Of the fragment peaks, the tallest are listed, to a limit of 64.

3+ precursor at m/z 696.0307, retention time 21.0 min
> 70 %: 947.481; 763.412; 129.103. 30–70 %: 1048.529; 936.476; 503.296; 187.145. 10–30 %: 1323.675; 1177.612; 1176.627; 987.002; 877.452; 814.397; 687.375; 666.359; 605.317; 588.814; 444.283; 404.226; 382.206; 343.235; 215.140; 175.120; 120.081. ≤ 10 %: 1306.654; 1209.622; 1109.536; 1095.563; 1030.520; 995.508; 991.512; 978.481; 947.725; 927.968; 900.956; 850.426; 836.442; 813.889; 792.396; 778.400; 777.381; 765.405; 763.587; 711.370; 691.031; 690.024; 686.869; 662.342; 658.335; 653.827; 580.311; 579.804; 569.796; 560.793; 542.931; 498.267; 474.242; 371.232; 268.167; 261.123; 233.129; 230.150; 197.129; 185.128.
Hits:
  LTAEYREKFANPYVASAR - 99%
Elemental formula: C94H144N26O28
Theoretical neutral mass: 2085.0643 Da
Precursor mass error: +2.8 ppm
Cleavages seen: 12 of 17
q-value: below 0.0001
Matched peaks: 120.081 (imm(F)), 175.120 (y_1), 187.145 (a_2), 197.129 (b_2-H2O), 215.140 (b_2), 233.129 (int(PY-CO)), 261.123 (int(PY)), 268.167 (b_3-H2O), 382.206 (y_7++), 404.226 (y_4), 503.296 (y_5), 560.793 (b_9-H2O++), 569.796 (b_9++), 605.317 (b_10++), 653.827 (b_11-NH3++), 658.335 (y_17+++), 662.342 (b_11++), 666.359 (y_6), 690.024 (prec-H2O+++), 763.412 (y_7), 792.396 (b_13++), 836.442 (y_14++), 877.452 (y_8), 900.956 (y_15++), 927.968 (y_16-NH3++), 936.476 (y_16++), 947.481 (b_17-H2O++), 978.481 (y_17-NH3++), 987.002 (y_17++), 991.512 (b_8), 1095.563 (y_10), 1209.622 (b_10), 1306.654 (b_11-NH3), 1323.675 (b_11)

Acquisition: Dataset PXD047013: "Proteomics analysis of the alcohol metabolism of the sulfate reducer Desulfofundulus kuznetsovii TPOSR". Sample species: Desulfofundulus sp. TPOSR. Experimental condition: strain: TPOSR (DSM 110707); genome: GCF_011393055.1; material: cells; treatment: lactate (20 mM) as electron donor; time: mid-exponential phase. Digestion enzyme: trypsin. Which instrument and fragmentation? Orbitrap Exploris 480 and HCD.